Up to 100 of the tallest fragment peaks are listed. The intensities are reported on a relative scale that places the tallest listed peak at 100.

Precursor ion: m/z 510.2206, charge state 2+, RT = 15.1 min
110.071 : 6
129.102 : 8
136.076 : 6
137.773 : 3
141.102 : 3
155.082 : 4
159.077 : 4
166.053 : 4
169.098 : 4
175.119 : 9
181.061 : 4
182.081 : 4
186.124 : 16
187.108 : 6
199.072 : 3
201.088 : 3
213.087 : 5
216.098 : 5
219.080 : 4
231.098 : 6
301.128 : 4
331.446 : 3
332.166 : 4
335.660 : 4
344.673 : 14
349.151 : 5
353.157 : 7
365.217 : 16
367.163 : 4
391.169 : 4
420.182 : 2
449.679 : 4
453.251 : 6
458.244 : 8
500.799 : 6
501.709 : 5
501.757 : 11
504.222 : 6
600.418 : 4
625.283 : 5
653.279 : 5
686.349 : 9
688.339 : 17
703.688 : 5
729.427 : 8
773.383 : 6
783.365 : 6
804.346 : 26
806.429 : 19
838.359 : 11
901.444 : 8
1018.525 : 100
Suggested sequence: SQHYHQGY
Estimated probability: 99%
Modifications: none; Elemental formula: C45H58N14O14; Theoretical neutral mass: 1018.4257 Da; Precursor mass error: +0.9 ppm; Matched intensity: 23%; Protein: Heterogeneous nuclear ribonucleoprotein U (HNRNPU, Q00839); Protein positions: 817-824
Annotated peaks:
  804.346 y(6)+
  838.359 b(7)+
  353.157 b(3)+
  504.222 y(4)+
  136.076 Imm-Y
  110.071 Imm-H
  501.709 p-NH3++
  653.279 b(5)+
  216.098 b(2)+
  349.151 y(3)-H2O+
  625.283 a(5)+
  182.081 y(1)+
  367.163 y(3)+
  391.169 b(6)++
  199.072 b(2)-NH3+

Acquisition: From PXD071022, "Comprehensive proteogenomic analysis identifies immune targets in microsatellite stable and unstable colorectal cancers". Sample organism: Homo sapiens. Recorded for this sample: material: primary tumor tissue (colon); clinical group: colorectal adenocarcinoma; extract: HLA class I peptides (W6/32 immunoprecipitation). These peptides were analyzed without prior protease digestion. Mass spectrometer used: Orbitrap Ascend.